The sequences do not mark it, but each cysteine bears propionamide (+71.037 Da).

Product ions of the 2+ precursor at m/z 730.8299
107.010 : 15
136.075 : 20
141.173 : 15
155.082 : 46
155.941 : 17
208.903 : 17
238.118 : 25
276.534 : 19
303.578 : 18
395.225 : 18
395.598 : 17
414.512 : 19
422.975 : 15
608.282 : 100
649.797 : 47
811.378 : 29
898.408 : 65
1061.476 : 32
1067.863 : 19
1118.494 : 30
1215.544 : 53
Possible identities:
* GSTPGYSATEDTFK [good, 90%]
Modifications: none | Molecular formula: C63H93N15O25 | Calculated monoisotopic mass: 1459.6467 Da | Error: -1.0 ppm | Share of listed intensity explained: 69% | Organism: Bos taurus | Observed mass: 1459.645 Da | Stretches of unproven order: G1-T3, A8-D11, T12-K14
Ions assigned: immonium Y (136.075); int. PG (155.082); y3 (395.225); y11^2 (608.282); y12-H2O^2 (649.797); y7 (811.378); y8 (898.408); y9 (1061.476); y10 (1118.494); y11 (1215.544)

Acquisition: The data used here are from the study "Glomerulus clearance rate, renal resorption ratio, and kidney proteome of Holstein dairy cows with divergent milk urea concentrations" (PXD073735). The sample was sourced from Bos taurus. The sample: strain: German Holstein; material: kidney cortex and medulla; medium: total mixed ration, 15% crude protein. Enzyme used for proteolysis: trypsin. Note that the instrument was Q Exactive HF.